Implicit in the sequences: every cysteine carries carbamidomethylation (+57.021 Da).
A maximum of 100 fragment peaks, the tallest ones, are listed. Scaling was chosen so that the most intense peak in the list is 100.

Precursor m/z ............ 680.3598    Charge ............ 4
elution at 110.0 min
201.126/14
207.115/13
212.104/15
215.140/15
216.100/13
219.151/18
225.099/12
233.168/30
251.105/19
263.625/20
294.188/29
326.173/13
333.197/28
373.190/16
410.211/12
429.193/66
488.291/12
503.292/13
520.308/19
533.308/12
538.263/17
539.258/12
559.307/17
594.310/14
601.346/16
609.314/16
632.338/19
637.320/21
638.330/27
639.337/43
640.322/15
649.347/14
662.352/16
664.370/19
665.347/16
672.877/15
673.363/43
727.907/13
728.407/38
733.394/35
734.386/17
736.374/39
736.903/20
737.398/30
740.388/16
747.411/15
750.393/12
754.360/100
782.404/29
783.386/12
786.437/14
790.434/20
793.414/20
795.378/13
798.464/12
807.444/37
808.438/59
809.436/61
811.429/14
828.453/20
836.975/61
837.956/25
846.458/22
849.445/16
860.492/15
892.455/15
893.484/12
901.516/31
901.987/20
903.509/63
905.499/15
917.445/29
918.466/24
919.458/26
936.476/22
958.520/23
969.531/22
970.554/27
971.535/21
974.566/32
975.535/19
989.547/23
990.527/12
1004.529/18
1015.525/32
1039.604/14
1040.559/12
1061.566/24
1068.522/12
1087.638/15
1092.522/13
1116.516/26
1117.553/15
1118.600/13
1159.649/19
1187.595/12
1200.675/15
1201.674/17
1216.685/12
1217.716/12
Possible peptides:
1. HSFGPLDYESLQQELALKETVWK [99%]
Molecular formula: C125H188N30O38; Theoretical neutral mass: 2717.3701 Da; Error: +14.7 ppm; Bond coverage: 15 of 22; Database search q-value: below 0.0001; Protein: Isoform 3 of Glutaminase kidney isoform, mitochondrial (GLS, O94925-3); Residues: 551-573; Organism: Homo sapiens; Neutral mass: 2717.410 Da
Annotated peaks: y2+ 333.197, y4+ 533.308, y5+ 662.352, y6+ 790.434, y8+ 974.566, y9+ 1087.638, y10+ 1216.685, y11++ 672.877, y12++ 736.903, y14++ 836.975, b2+ 225.099, b4+ 429.193, b5++ 263.625, b6+ 639.337, b7+ 754.360, y11-NH3++ 664.370, y12-H2O++ 727.907, y12-NH3++ 728.407, y14-NH3++ 828.453, internal PLD 326.173, y12++ iso1 737.398

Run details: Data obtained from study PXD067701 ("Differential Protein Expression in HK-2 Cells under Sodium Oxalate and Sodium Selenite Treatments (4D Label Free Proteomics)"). Sample origin: Homo sapiens. Sample conditions: strain: HK-2; material: cells. The enzyme used for digestion was trypsin. Mass spectrometer: Q Exactive. Fragmentation method: HCD.